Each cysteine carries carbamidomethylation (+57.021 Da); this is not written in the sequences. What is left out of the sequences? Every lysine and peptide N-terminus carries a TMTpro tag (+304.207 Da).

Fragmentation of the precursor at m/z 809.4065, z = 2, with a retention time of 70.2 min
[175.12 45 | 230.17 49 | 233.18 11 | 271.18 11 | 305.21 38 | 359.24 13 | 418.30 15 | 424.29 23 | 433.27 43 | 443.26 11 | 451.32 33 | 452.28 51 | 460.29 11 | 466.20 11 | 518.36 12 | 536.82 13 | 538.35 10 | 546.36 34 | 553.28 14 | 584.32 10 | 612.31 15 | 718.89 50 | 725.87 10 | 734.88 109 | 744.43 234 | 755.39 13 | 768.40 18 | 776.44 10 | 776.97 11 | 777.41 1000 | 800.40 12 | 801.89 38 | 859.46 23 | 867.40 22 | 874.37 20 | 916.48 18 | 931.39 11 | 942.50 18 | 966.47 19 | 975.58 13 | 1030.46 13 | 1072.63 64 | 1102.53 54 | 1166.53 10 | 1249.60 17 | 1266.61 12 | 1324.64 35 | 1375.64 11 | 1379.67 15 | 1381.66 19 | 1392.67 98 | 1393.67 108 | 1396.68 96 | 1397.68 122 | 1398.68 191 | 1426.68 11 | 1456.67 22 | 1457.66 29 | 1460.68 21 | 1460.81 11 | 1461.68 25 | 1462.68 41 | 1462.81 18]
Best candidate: FCM[+15.9949]DGVQTALR (0.99)
PTMs: oxidation on M3 | Calculated monoisotopic mass: 1616.7975 Da | Error: +0.6 ppm | Cleavages seen: 9 of 10 | Protein match: Conserved oligomeric Golgi complex subunit 4 (COG4, Q9H9E3) | Location: 137-147 | Measured neutral mass: 1616.798 Da
Explained peaks:
[175.12 45 [y1] | 230.17 49 [unknown] | 233.18 11 [unknown] | 271.18 11 [y2-NH3] | 305.21 38 [cleaved tag] | 359.24 13 [y3] | 418.30 15 [unknown] | 424.29 23 [a1] | 433.27 43 [unknown] | 443.26 11 [y4-NH3] | 451.32 33 [unknown] | 452.28 51 [b1] | 460.29 11 [y4] | 466.20 11 [unknown] | 518.36 12 [unknown] | 536.82 13 [unknown] | 538.35 10 [unknown] | 546.36 34 [unknown] | 553.28 14 [unknown] | 584.32 10 [a2] | 612.31 15 [b2] | 718.89 50 [unknown] | 725.87 10 [unknown] | 734.88 109 [unknown] | 744.43 234 [y7] | 755.39 13 [unknown] | 768.40 18 [unknown] | 776.44 10 [unknown] | 776.97 11 [unknown] | 777.41 1000 [parent-CH4SO 2+] | 800.40 12 [parent-H2O 2+] | 801.89 38 [unknown] | 859.46 23 [y8] | 867.40 22 [b5-CH4SO] | 874.37 20 [b4] | 916.48 18 [unknown] | 931.39 11 [b5] | 942.50 18 [y9-CH4SO] | 966.47 19 [b6-CH4SO] | 975.58 13 [unknown] | 1030.46 13 [b6] | 1072.63 64 [unknown] | 1102.53 54 [y10-CH4SO] | 1166.53 10 [y10] | 1249.60 17 [unknown] | 1266.61 12 [b9-CH4SO] | 1324.64 35 [unknown] | 1375.64 11 [unknown] | 1379.67 15 [unknown] | 1381.66 19 [unknown] | 1392.67 98 [unknown] | 1393.67 108 [unknown] | 1396.68 96 [unknown] | 1397.68 122 [unknown] | 1398.68 191 [unknown] | 1426.68 11 [unknown] | 1456.67 22 [unknown] | 1457.66 29 [unknown] | 1460.68 21 [unknown] | 1460.81 11 [unknown] | 1461.68 25 [unknown] | 1462.68 41 [unknown] | 1462.81 18 [unknown]]

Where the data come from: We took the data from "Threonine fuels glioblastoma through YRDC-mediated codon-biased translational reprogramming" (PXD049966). The sample is from Homo sapiens. Conditions of this sample: strain: GSC456; material: glioblastoma stem cells; health: glioblastoma; fraction: 04. Proteins were subjected to digestion with trypsin. Recorded with HCD fragmentation (instrument: Orbitrap Fusion Lumos).